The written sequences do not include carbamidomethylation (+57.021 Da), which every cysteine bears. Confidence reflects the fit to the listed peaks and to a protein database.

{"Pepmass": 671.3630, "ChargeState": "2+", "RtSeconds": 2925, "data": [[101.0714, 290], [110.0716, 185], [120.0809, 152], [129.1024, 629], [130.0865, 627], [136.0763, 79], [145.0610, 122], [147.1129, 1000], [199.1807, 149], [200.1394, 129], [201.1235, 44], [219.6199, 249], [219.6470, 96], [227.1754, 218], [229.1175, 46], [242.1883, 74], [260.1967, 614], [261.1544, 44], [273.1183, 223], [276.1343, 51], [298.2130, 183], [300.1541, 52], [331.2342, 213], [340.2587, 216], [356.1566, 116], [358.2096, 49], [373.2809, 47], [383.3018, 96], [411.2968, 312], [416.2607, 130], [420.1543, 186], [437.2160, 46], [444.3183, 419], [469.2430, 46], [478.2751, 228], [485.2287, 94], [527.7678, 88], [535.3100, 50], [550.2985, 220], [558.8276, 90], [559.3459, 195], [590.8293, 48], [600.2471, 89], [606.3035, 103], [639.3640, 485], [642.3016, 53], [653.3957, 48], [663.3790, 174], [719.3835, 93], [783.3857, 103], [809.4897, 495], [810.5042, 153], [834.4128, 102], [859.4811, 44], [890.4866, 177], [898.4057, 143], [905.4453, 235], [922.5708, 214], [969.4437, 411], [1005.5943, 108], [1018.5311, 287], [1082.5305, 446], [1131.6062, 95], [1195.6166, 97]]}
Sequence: SGQM[Oxidation]LHIDALIK [high, 99%]
Modifications: oxidation on M4 | Calculated mass: 1340.7122 Da | Error: -0.6 ppm | Share of listed intensity explained: 72% | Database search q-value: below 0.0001 | From protein: Bent, isoform F (bt, D1YSG0) | Position in protein: 3809-3820 | Protein's organism: Drosophila melanogaster
Ion assignments:
- 147.11: y1
- 129.10: y1-H2O
- 130.09: y1-NH3
- 260.20: y2
- 809.49: y7
- 639.36: precursor-CH4SO++
- 1082.53: b10
- 444.32: y4
- 969.44: b9
- 101.07: Q immonium
- 1018.53: b10-CH4SO
- 905.45: b9-CH4SO
- 273.12: b3
- 227.18: int(LI)
- 922.57: y8
- 559.35: y5
- 420.15: b4
- 110.07: H immonium
- 298.21: int(ALI)
- 199.18: int(LI-CO)
- 898.41: b8
- 145.06: b2
- 356.16: b4-CH4SO
- 606.30: b6-CH4SO
- 783.39: b7
- 834.41: b8-CH4SO
- 1195.62: b11
- 485.23: b9++
- 719.38: b7-CH4SO
- 242.19: y2-H2O
- 300.15: int(IDA)
- 535.31: y9++
- 590.83: y10-NH3++
- 373.28: y3
- 469.24: b5-CH4SO
- 437.22: int(HIDA)
- 229.12: int(ID)
- 201.12: int(ID-CO)

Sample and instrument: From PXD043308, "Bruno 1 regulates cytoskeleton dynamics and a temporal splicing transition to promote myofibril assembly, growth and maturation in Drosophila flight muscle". The sample under study is from Drosophila melanogaster. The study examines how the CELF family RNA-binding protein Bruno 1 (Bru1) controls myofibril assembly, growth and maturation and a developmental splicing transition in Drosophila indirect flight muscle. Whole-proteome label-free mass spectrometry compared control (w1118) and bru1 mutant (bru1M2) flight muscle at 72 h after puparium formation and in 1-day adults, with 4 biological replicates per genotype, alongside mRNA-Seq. Enzyme used for proteolysis: trypsin. Acquired on Q Exactive HF with HCD.